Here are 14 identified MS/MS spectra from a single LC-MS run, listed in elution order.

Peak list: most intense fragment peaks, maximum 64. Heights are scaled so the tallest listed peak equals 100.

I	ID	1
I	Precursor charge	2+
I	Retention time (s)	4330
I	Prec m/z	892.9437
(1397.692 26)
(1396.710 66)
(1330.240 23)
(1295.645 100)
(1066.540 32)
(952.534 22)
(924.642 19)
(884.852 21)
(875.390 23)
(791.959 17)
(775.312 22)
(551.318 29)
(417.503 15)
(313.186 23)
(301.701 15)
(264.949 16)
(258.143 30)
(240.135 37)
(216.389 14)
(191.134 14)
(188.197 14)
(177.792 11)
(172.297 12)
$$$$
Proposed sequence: LSGMTGTADTEAVEFKK, highly likely, 90%
PTMs: none | Precursor error: +3.7 ppm | Protein's organism: Bdellovibrio bacteriovorus
Labelled peaks: 551.318 = y4, 1066.540 = y9, 1295.645 = y12 +GTA, 258.143 = b3 +LSG, 240.135 = b3-H2O

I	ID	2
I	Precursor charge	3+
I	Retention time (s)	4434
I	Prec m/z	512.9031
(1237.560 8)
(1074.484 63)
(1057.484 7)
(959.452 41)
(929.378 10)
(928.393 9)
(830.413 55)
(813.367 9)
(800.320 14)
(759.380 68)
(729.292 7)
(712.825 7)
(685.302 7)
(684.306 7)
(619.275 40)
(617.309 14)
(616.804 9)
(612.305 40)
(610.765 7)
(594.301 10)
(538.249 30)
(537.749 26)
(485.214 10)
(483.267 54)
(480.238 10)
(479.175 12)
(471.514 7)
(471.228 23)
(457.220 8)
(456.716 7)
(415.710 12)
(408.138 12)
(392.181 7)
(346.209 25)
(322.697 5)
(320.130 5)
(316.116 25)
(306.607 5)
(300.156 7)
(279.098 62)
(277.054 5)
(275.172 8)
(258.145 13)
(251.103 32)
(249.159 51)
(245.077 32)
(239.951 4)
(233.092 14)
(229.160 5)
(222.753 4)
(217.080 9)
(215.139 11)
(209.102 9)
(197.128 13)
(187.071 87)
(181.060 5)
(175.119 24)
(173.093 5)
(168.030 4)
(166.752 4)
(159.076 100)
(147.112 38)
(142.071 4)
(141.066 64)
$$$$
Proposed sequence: GEIYDEAFEHAQK, almost certain, 99%
PTMs: none | Precursor error: -1.1 ppm
Labelled peaks: 147.112 = y1 +K, 275.172 = y2 +Q, 346.209 = y3 +A, 483.267 = y4 +H, 612.305 = y5 +E, 759.380 = y6 +F, 830.413 = y7 +A, 415.710 = y7++, 959.452 = y8 +E, 480.238 = y8++, 1074.484 = y9 +D, 537.749 = y9++, 1237.560 = y10 +Y, 619.275 = y10++, 187.071 = b2 +GE, 300.156 = b3 +I, 258.145 = y2-NH3, 594.301 = y5-H2O, 471.228 = y8-H2O++, 610.765 = y10-NH3++, 159.076 = a2, 209.102 = int HA, 217.080 = int DE-CO, 245.077 = int DE, 251.103 = int YD-CO, 279.098 = int YD, 316.116 = int DEA, 392.181 = int IYD, 408.138 = int YDE, 479.175 = int YDEA, 485.214 = int AFEH, 538.249 = y9++ iso1

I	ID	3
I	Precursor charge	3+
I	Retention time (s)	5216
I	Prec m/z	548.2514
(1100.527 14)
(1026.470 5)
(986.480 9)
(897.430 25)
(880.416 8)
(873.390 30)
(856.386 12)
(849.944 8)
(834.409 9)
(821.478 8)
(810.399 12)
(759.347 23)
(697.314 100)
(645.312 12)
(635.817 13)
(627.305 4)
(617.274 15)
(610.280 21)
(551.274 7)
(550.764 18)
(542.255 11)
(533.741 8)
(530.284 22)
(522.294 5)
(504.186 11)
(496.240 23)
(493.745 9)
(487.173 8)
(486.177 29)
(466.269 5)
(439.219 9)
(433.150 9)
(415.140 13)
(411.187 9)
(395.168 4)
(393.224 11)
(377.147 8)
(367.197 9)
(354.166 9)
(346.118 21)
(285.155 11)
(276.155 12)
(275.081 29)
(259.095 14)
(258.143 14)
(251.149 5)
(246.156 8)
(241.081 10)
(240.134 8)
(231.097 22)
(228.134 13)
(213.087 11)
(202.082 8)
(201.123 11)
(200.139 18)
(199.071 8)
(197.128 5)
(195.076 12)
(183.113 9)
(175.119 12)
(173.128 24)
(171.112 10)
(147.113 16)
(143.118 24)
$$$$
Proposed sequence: NC(cam)ASALESISNGYEK, almost certain, 99%
PTMs: carbamidomethylation on C2 | Precursor error: +1.2 ppm
Labelled peaks: 147.113 = y1 +K, 276.155 = y2 +E, 439.219 = y3 +Y, 496.240 = y4 +G, 610.280 = y5 +N, 697.314 = y6 +S, 810.399 = y7 +I, 897.430 = y8 +S, 1026.470 = y9 +E, 275.081 = b2 +NC(cam), 346.118 = b3 +A, 433.150 = b4 +S, 504.186 = b5 +A, 617.274 = b6 +L, 258.143 = y2-H2O, 415.140 = b4-H2O, 486.177 = b5-H2O, 173.128 = int SI-CO, 183.113 = int SI-H2O, 201.123 = int SI, 202.082 = int SN
Probably co-isolated: EEIGINLNNDHFAR, 3+, precursor 547.94. Ions: 175.119 = y1, 246.156 = y2, 259.095 = b2, 393.224 = y3, 530.284 = y4, 645.312 = y5, 759.347 = y6, 873.390 = y7, 986.480 = y8, 1100.527 = y9

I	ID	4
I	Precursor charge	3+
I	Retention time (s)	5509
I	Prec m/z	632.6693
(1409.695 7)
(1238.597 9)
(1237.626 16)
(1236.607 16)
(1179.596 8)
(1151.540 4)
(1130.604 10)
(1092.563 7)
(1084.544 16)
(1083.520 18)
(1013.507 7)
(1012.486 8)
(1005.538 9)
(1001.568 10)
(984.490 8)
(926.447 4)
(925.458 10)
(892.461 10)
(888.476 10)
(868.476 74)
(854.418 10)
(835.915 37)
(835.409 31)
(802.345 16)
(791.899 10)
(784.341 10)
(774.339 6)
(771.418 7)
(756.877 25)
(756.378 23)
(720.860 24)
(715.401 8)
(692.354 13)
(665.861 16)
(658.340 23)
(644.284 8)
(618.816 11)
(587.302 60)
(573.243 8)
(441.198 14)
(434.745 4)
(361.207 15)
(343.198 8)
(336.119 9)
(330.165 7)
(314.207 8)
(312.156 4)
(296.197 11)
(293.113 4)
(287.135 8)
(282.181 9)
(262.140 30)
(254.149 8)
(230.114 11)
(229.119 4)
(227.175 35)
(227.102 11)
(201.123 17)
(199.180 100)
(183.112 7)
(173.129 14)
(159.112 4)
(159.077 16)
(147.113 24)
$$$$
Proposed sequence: LLSAAGFGSSHPLAPEVDK, almost certain, 99%
PTMs: none | Precursor error: +3.8 ppm | Protein's organism: Bdellovibrio bacteriovorus
Labelled peaks: 147.113 = y1 +K, 262.140 = y2 +D, 361.207 = y3 +V, 587.302 = y5 +PE, 658.340 = y6 +A, 771.418 = y7 +L, 868.476 = y8 +P, 434.745 = y8++, 1005.538 = y9 +H, 1092.563 = y10 +S, 1179.596 = y11 +S, 1236.607 = y12 +G, 618.816 = y12++, 692.354 = y13++ +F, 720.860 = y14++ +G, 756.378 = y15++ +A, 791.899 = y16++ +A, 835.409 = y17++ +S, 227.175 = b2 +LL, 314.207 = b3 +S, 343.198 = y3-H2O, 296.197 = b3-H2O, 199.180 = a2, 159.077 = int SA, 173.129 = int LS-CO, 183.112 = int LS-H2O, 201.123 = int LS, 227.102 = int PE, 229.119 = int EV, 230.114 = int SAA, 282.181 = int PLA, 287.135 = int SAAG, 441.198 = int PEVD, 756.877 = y15++ iso1, 835.915 = y17++ iso1

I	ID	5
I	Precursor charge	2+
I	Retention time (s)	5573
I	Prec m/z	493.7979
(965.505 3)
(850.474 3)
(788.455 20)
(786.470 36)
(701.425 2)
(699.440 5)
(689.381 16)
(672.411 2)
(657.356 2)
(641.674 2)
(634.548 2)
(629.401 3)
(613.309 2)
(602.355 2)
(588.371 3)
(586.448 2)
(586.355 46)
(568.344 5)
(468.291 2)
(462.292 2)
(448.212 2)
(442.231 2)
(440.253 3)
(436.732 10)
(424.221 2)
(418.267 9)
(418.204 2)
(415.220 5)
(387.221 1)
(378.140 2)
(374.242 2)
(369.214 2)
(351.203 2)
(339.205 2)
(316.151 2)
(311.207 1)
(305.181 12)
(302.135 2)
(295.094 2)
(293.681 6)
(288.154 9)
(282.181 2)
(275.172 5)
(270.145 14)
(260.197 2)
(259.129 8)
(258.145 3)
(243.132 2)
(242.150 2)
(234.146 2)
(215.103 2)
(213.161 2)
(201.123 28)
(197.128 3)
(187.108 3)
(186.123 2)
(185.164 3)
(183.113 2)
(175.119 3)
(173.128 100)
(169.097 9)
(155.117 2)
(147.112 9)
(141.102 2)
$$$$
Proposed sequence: SLSLPAIGTK, almost certain, 99%
PTMs: none | Precursor error: +0.5 ppm | Protein's organism: Bdellovibrio bacteriovorus
Labelled peaks: 147.112 = y1 +K, 305.181 = y3 +GT, 418.267 = y4 +I, 586.355 = y6 +PA, 293.681 = y6++, 699.440 = y7 +L, 786.470 = y8 +S, 201.123 = b2 +SL, 288.154 = b3 +S, 568.344 = y6-H2O, 183.113 = b2-H2O, 270.145 = b3-H2O, 173.128 = a2, 141.102 = int PA-CO, 169.097 = int PA, 242.150 = int AIG, 282.181 = int LPA, 339.205 = int PAIG, 369.214 = int SLPA, 440.253 = int PAIGT
Probably co-isolated: SLVSDLVQK, 2+, precursor 494.79. Ions: 275.172 = y2, 374.242 = y3, 387.221 = b4, 689.381 = y6, 788.455 = y7

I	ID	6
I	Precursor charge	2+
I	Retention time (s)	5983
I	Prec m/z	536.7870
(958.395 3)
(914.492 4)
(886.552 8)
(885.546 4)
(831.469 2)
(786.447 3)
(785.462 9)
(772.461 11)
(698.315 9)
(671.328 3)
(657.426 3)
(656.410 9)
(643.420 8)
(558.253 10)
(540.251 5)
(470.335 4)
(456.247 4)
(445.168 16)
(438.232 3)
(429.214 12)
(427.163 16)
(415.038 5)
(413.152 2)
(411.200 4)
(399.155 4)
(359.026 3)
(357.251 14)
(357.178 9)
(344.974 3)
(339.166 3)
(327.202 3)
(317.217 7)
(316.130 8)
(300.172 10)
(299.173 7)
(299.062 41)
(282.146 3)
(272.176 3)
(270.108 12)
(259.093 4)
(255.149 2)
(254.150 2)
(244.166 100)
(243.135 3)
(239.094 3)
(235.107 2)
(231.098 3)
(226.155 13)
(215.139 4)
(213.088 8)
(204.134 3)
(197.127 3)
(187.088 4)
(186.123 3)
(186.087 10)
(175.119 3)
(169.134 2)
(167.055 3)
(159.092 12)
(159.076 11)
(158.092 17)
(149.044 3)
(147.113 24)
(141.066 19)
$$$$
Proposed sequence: GTEEWLIPK, almost certain, 99%
PTMs: none | Precursor error: -0.6 ppm | Protein's organism: Bdellovibrio bacteriovorus
Labelled peaks: 147.113 = y1 +K, 244.166 = y2 +P, 357.251 = y3 +I, 470.335 = y4 +L, 656.410 = y5 +W, 785.462 = y6 +E, 914.492 = y7 +E, 159.076 = b2 +GT, 226.155 = y2-H2O, 141.066 = b2-H2O, 270.108 = b3-H2O, 399.155 = b4-H2O, 698.315 = b6-H2O, 213.088 = int TE-H2O, 231.098 = int TE, 259.093 = int EE, 272.176 = int WL-CO, 300.172 = int WL, 316.130 = int EW, 411.200 = int EWL-H2O, 429.214 = int EWL, 558.253 = int EEWL, 159.092 = imm. W
Probably co-isolated: NALEINVLGK, 2+, precursor 535.81. Ions: 186.087 = b2, 204.134 = y2, 299.173 = b3, 317.217 = y3, 772.461 = y7, 885.546 = y8

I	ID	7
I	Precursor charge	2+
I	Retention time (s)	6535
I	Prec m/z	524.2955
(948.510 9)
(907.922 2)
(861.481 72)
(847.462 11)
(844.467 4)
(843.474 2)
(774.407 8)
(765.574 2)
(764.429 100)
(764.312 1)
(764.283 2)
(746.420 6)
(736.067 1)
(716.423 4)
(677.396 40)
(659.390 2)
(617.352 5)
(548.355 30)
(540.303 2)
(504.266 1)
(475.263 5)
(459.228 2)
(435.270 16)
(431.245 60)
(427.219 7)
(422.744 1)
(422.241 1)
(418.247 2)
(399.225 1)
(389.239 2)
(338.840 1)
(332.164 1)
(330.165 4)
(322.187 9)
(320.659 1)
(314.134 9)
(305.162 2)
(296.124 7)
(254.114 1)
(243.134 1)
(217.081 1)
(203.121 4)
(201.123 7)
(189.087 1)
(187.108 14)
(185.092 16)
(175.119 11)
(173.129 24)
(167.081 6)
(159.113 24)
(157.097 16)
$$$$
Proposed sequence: VSPSELLFR, almost certain, 99%
PTMs: none | Precursor error: +0.4 ppm | Protein's organism: Bdellovibrio bacteriovorus
Labelled peaks: 175.119 = y1 +R, 322.187 = y2 +F, 435.270 = y3 +L, 548.355 = y4 +L, 677.396 = y5 +E, 764.429 = y6 +S, 861.481 = y7 +P, 431.245 = y7++, 948.510 = y8 +S, 187.108 = b2 +VS, 305.162 = y2-NH3, 418.247 = y3-NH3, 659.390 = y5-H2O, 746.420 = y6-H2O, 843.474 = y7-H2O, 422.241 = y7-H2O++, 159.113 = a2, 157.097 = int SP-CO, 167.081 = int SP-H2O, 185.092 = int SP, 189.087 = int SE-CO, 217.081 = int SE, 243.134 = int EL, 296.124 = int PSE-H2O, 314.134 = int PSE, 330.165 = int SEL, 427.219 = int PSEL, 540.303 = int PSELL

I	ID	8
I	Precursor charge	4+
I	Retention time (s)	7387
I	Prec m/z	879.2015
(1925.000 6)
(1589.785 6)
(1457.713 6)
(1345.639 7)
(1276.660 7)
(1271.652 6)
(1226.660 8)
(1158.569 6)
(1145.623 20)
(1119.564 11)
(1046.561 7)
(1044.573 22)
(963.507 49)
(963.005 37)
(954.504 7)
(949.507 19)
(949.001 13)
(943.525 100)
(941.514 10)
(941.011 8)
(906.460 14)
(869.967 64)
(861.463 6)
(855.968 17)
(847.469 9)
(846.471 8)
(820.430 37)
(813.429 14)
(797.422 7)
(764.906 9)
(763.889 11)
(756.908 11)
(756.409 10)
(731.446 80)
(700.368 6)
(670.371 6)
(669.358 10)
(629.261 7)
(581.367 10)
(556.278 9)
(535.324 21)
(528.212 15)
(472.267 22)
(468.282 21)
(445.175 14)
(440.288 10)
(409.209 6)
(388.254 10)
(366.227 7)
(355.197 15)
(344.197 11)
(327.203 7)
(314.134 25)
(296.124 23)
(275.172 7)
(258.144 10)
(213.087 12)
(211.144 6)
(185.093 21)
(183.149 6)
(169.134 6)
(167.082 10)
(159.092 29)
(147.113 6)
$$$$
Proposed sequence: IPTGVIGTVNHHLGDQVWPSEMTTPDPVFLQK, almost certain, 99%
PTMs: none | Precursor error: +0.2 ppm | Protein's organism: Bdellovibrio bacteriovorus
Labelled peaks: 147.113 = y1 +K, 275.172 = y2 +Q, 388.254 = y3 +L, 535.324 = y4 +F, 731.446 = y6 +PV, 366.227 = y6++, 846.471 = y7 +D, 943.525 = y8 +P, 472.267 = y8++, 1044.573 = y9 +T, 1145.623 = y10 +T, 1276.660 = y11 +M, 1589.785 = y14 +PSE, 211.144 = b2 +IP, 468.282 = b5 +TGV, 581.367 = b6 +I, 1226.660 = b12, 670.371 = b13++ +L, 756.409 = b15++ +GD, 820.430 = b16++ +Q, 869.967 = b17++ +V, 1925.000 = b18 +W, 963.005 = b18++, 1119.564 = b21++ +PSE, 258.144 = y2-NH3, 183.149 = a2, 440.288 = a5, 167.082 = int PS-H2O, 185.093 = int PS, 213.087 = int PD, 296.124 = int PSE-H2O, 314.134 = int PSE, 327.203 = int GVIG, 344.197 = int PVF, 355.197 = int PTGV, 409.209 = int PDPV, 445.175 = int PSEM, 556.278 = int PDPVF, 669.358 = int PDPVFL, 159.092 = imm. W, 756.908 = b15++ iso1, 963.507 = b18++ iso1

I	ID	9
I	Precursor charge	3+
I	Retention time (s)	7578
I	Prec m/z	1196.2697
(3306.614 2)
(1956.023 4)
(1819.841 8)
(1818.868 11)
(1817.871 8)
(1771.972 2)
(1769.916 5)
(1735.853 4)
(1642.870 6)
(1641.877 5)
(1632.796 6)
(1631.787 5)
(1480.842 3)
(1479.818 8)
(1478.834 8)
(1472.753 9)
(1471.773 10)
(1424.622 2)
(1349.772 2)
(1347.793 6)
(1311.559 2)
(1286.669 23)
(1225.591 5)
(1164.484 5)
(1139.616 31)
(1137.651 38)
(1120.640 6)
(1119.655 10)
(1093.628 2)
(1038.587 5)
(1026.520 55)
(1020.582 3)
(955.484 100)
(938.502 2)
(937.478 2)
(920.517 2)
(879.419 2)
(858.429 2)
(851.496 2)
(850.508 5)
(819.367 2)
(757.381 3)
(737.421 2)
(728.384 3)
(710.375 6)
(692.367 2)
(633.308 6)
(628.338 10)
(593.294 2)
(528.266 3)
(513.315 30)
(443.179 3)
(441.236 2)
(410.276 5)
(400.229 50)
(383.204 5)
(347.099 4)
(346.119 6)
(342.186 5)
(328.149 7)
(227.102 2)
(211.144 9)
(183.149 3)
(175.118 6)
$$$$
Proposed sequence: KAPLPETLSTVPLMYQGEC(cam)GQFLAPTEDIPQR, almost certain, 99%
PTMs: carbamidomethylation on C19 | Precursor error: +0.7 ppm | Protein's organism: Bdellovibrio bacteriovorus
Labelled peaks: 175.118 = y1 +R, 400.229 = y3 +PQ, 513.315 = y4 +I, 628.338 = y5 +D, 757.381 = y6 +E, 858.429 = y7 +T, 955.484 = y8 +P, 1026.520 = y9 +A, 1139.616 = y10 +L, 1286.669 = y11 +F, 1471.773 = y13 +GQ, 1631.787 = y14 +C(cam), 1817.871 = y16 +GE, 1225.591 = y21++, 410.276 = b4, 737.421 = b7 +PET, 850.508 = b8 +L, 1038.587 = b10 +ST, 1137.651 = b11 +V, 1347.793 = b13 +PL, 1478.834 = b14 +M, 1641.877 = b15 +Y, 1769.916 = b16 +Q, 1956.023 = b18 +GE, 383.204 = y3-NH3, 937.478 = y8-H2O, 920.517 = b9-NH3, 1020.582 = b10-H2O, 1119.655 = b11-H2O, 1120.640 = b11-NH3, 183.149 = int PL-CO, 211.144 = int PL, 227.102 = int PE, 328.149 = int PET, 342.186 = int PLM, 346.119 = int C(cam)GQ, 441.236 = int LPET, 443.179 = int PTED, 528.266 = int PETLS, 633.308 = int PLMYQ, 1632.796 = y14 iso1, 1642.870 = b15 iso1, 1818.868 = y16 iso1

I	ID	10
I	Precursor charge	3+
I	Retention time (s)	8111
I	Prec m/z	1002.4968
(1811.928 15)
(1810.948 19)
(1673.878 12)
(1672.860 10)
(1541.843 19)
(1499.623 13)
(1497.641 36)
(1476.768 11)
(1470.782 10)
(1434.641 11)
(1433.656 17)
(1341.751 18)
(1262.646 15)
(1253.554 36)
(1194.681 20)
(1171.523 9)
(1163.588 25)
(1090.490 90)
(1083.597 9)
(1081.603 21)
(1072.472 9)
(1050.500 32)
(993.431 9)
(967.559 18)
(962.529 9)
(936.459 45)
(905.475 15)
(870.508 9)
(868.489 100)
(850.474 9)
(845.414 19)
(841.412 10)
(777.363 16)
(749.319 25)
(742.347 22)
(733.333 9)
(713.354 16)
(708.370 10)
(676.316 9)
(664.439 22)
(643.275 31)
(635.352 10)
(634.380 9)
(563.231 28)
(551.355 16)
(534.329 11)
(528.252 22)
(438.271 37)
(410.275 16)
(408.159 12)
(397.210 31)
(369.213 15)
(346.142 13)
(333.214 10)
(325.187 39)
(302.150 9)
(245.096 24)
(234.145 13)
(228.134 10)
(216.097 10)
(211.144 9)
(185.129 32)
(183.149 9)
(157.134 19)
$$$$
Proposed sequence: LLPLNIPGFINTTNPM(ox)YPSETIGDEDK, highly likely, 90%
PTMs: oxidation on M16 | Precursor error: -1.8 ppm | Protein's organism: Bdellovibrio bacteriovorus
Labelled peaks: 563.231 = y5, 676.316 = y6 +I, 777.363 = y7 +T, 993.431 = y9 +SE, 1090.490 = y10 +P, 1253.554 = y11 +Y, 1497.641 = y13 +PM(ox), 749.319 = y13++, 1171.523 = y21++, 551.355 = b5, 664.439 = b6 +I, 245.096 = y4-NH3++, 1072.472 = y10-H2O, 534.329 = b5-NH3, 302.150 = int PGF, 325.187 = int PLN, 408.159 = int PM(ox)Y, 438.271 = int LPLN

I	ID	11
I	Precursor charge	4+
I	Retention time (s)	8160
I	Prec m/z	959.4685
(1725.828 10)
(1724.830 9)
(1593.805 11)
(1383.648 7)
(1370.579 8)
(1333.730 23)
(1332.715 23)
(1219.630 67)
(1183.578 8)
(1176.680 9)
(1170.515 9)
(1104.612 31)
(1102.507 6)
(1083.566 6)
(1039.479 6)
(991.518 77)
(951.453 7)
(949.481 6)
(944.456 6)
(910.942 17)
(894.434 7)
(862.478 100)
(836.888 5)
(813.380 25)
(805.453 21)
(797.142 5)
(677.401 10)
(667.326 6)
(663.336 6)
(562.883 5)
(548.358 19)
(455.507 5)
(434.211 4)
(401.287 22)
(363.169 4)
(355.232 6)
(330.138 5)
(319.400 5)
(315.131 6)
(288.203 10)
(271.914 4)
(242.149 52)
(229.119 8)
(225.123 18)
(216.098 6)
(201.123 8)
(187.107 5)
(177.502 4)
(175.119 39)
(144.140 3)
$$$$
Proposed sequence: LQLTMDEVEHNLSDVSQNSTGGFIDLEGQEFLIR, highly likely, 90%
PTMs: none | Precursor error: +0.8 ppm | Protein's organism: Bdellovibrio bacteriovorus
Labelled peaks: 175.119 = y1 +R, 288.203 = y2 +I, 401.287 = y3 +L, 548.358 = y4 +F, 677.401 = y5 +E, 805.453 = y6 +Q, 862.478 = y7 +G, 991.518 = y8 +E, 1104.612 = y9 +L, 1219.630 = y10 +D, 1332.715 = y11 +I, 1593.805 = y14 +GGF, 242.149 = b2 +LQ, 355.232 = b3 +L, 813.380 = b14++, 1724.830 = b15 +V, 225.123 = b2-NH3, 187.107 = int VS, 201.123 = int LS, 216.098 = int SQ, 229.119 = int EV, 315.131 = int EGQ, 330.138 = int SQN, 363.169 = int TGGF, 1333.730 = y11 iso1, 1725.828 = b15 iso1

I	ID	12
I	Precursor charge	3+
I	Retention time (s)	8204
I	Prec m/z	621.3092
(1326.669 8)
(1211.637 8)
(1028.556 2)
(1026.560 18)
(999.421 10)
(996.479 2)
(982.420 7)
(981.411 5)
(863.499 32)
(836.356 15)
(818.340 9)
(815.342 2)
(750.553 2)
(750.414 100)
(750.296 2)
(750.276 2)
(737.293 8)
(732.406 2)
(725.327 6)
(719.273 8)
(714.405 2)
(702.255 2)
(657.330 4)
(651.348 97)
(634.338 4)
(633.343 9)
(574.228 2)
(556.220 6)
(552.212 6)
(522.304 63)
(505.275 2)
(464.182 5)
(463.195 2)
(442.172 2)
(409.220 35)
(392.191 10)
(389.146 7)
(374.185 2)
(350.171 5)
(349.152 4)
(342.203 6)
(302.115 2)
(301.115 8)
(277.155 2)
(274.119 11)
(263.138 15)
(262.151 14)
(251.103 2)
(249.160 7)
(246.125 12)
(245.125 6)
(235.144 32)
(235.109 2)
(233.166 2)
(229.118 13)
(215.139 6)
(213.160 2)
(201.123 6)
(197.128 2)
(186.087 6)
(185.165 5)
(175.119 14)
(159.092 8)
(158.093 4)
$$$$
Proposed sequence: VYSWDGQYLVEIFSR, almost certain, 99%
PTMs: none | Precursor error: +0.6 ppm
Labelled peaks: 175.119 = y1 +R, 262.151 = y2 +S, 409.220 = y3 +F, 522.304 = y4 +I, 651.348 = y5 +E, 750.414 = y6 +V, 863.499 = y7 +L, 1026.560 = y8 +Y, 1211.637 = y10 +GQ, 1326.669 = y11 +D, 263.138 = b2 +VY, 350.171 = b3 +S, 836.356 = b7, 999.421 = b8 +Y, 158.093 = y1-NH3, 392.191 = y3-NH3, 505.275 = y4-NH3, 732.406 = y6-H2O, 818.340 = b7-H2O, 981.411 = b8-H2O, 235.144 = a2, 185.165 = int LV-CO, 186.087 = int GQ, 201.123 = int VE-CO, 213.160 = int LV, 229.118 = int VE, 235.109 = int FS, 246.125 = int SW-CO, 249.160 = int YL-CO, 251.103 = int YS, 274.119 = int SW, 277.155 = int YL, 301.115 = int DGQ, 302.115 = int WD, 342.203 = int LVE, 349.152 = int GQY, 389.146 = int SWD, 552.212 = int YSWD, 159.092 = imm. W

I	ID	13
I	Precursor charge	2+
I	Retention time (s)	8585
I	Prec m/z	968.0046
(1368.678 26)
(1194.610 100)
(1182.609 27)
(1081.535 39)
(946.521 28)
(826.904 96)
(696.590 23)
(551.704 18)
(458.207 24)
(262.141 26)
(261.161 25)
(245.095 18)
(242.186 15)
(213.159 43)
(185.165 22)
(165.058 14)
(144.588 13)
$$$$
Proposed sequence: VLAPM(ox)NVIDAMEFLIDK, highly likely, 90%
PTMs: oxidation on M5 | Precursor error: +2.8 ppm | Protein's organism: Bdellovibrio bacteriovorus
Labelled peaks: 262.141 = y2 +DK, 1081.535 = y9, 1194.610 = y10 +I, 213.159 = b2 +VL, 185.165 = a2, 245.095 = int PM(ox), 261.161 = int FL, 458.207 = int PM(ox)NV

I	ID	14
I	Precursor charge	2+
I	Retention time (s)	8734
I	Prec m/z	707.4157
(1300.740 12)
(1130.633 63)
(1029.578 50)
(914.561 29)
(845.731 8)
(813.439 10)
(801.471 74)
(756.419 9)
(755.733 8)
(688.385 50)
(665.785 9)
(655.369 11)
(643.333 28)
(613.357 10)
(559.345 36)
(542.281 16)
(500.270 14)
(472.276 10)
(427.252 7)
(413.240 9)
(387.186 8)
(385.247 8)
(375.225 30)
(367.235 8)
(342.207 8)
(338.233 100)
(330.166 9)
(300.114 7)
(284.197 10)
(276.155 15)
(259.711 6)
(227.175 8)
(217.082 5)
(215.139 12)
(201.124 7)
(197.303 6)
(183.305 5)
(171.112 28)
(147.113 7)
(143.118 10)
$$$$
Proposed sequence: IGITDILEAIVEK, almost certain, 99%
PTMs: none | Precursor error: +3.0 ppm | Protein's organism: Bdellovibrio bacteriovorus
Labelled peaks: 147.113 = y1 +K, 276.155 = y2 +E, 375.225 = y3 +V, 559.345 = y5 +AI, 688.385 = y6 +E, 801.471 = y7 +L, 914.561 = y8 +I, 1029.578 = y9 +D, 1130.633 = y10 +T, 1300.740 = y12 +GI, 171.112 = b2 +IG, 284.197 = b3 +I, 385.247 = b4 +T, 500.270 = b5 +D, 613.357 = b6 +I, 367.235 = b4-H2O, 143.118 = a2, 472.276 = a5, 215.139 = int IT, 217.082 = int TD, 227.175 = int IL, 330.166 = int ITD, 387.186 = int GITD, 413.240 = int EAIV, 427.252 = int ILEA

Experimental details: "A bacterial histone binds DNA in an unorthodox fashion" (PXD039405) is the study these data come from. Recorded for this sample: organism: Bdellovibrio bacteriovorus; material: cells; extract: whole cell extract; method: Q Exactive, HCD, 120 min gradient. The enzyme used for digestion was trypsin. Precursor fragmentation: HCD.